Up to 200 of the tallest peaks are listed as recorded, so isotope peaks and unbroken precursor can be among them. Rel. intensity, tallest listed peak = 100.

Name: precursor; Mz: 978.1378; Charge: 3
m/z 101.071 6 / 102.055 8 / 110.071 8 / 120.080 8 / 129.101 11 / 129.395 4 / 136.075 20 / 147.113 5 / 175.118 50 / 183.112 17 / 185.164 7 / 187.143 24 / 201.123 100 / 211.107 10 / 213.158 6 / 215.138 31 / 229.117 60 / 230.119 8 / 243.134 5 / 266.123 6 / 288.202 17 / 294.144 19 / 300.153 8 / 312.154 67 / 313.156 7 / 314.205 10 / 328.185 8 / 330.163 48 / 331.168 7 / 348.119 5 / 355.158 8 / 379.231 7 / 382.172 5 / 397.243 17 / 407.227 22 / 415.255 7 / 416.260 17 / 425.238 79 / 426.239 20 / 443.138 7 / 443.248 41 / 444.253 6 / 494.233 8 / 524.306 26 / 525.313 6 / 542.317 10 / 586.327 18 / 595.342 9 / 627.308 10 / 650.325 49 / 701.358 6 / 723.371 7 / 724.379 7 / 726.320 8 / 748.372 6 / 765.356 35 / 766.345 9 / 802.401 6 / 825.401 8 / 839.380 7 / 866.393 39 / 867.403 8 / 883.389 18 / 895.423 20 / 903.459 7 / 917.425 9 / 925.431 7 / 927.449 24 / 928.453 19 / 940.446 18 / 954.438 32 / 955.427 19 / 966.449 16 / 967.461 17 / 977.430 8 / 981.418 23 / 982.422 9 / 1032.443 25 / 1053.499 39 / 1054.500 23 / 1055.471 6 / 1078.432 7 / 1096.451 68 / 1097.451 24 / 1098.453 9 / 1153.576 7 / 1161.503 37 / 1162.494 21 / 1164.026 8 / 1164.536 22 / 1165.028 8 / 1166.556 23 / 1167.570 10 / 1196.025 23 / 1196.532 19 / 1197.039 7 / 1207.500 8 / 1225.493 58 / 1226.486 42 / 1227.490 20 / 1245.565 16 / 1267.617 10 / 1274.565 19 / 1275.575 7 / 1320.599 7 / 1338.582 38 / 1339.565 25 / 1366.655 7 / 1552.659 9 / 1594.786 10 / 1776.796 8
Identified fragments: 175.12 [y1 +R]; 288.20 [y2 +I]; 416.26 [y3 +Q]; 650.33 [y5 +SM[Oxidation]]; 765.36 [y6 +D]; 866.39 [y7 +T]; 981.42 [y8 +D]; 1096.45 [y9 +D]; 1225.49 [y10 +E]; 1338.58 [y11 +I]; 1552.66 [y13 +DV]; 1196.03 [y20^2]; 1245.57 [y21^2 +V]; 229.12 [b2 +EV]; 330.16 [b3 +T]; 443.25 [b4 +L]; 542.32 [b5 +V]; 1267.62 [b11]; 748.37 [b13^2 +LD]; 1594.79 [b14 +V]; 586.33 [y5-CH4SO]; 701.36 [y6-CH4SO]; 802.40 [y7-CH4SO]; 917.43 [y8-CH4SO]; 1078.43 [y9-H2O]; 1207.50 [y10-H2O]; 1776.80 [y15-NH3]; 211.11 [b2-H2O]; 312.15 [b3-H2O]; 425.24 [b4-H2O]; 524.31 [b5-H2O]; 595.34 [b6-H2O]; 724.38 [b7-H2O]; 967.46 [b17-H2O^2]; 102.06 [a1]; 201.12 [a2]; 415.26 [a4]; 185.16 [internal LV-CO]; 187.14 [internal TL-CO]; 213.16 [internal LV]; 215.14 [internal TL]; 243.13 [internal IE]; 266.12 [internal HQ]; 300.15 [internal VAE]; 314.21 [internal VTL]; 328.19 [internal LDV]; 348.12 [internal AEM[Oxidation]]; 494.23 [internal HQLD]; 101.07 [immonium Q]; 110.07 [immonium H]; 230.12 [b2+i]; 313.16 [b3-H2O+i]; 331.17 [b3+i]; 426.24 [b4-H2O+i]; 444.25 [b4+i]; 525.31 [b5-H2O+i]; 867.40 [y7+i]; 982.42 [y8+i]; 1097.45 [y9+i]; 1098.45 [y9+2i]; 1196.53 [y20^2+i]; 1197.04 [y20^2+2i]; 1226.49 [y10+i]; 1227.49 [y10+2i]
Peptide call: EVTLVAEM[Oxidation]IHQLDVIEDDTDSM[Oxidation]QIR
Confidence in the match: 99%
Competing matches: none in contention
Modified residues: oxidation on M8 and oxidation on M22
Calculated mass: 2931.3842 Da
Precursor error: +2.5 ppm
Protein match: Phosphate transport regulator (VC_2441, Q9KPD1)
Protein positions: 156-180
Taxon: Vibrio cholerae

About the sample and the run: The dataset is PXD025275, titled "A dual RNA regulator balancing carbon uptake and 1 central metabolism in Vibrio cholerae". The sample originates from Vibrio cholerae O1 biovar El Tor str. N16961. Recorded for this sample: material: cell lysate immunoprecipitate; genotype: wild type with SPA-tagged vcdP over-expression plasmid; treatment: anti-FLAG pull-down; medium: LB; time: mid-log phase. Cleaved with trypsin. Data were collected with HCD fragmentation on Q Exactive Plus.